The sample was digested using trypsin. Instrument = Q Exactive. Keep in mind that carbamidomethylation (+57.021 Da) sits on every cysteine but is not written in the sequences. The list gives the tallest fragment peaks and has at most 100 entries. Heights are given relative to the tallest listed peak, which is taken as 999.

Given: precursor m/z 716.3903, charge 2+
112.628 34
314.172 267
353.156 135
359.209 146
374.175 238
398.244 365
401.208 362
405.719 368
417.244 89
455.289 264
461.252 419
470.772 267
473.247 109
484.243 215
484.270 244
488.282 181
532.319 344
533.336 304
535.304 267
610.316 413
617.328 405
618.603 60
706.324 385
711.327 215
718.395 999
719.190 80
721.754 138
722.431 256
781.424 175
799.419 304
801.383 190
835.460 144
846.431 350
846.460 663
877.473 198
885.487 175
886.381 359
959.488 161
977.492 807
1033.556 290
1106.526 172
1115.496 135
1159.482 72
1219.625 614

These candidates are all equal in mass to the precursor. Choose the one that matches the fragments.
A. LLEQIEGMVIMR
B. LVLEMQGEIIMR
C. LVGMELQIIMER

B, i.e. LVLEMQGEIIMR. Ion types: b and y; matched: 1 for A, 7 for B and 2 for C.

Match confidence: confident
Fragment ions: 718.395 (y6) | 846.460 (y7) | 977.492 (y8) | 1106.526 (y9) | 1219.625 (y10) | 610.316 (y10++) | 455.289 (b4) | 959.488 (y8-H2O) | 374.175 (internal-LEM) | 473.247 (internal-VLEM)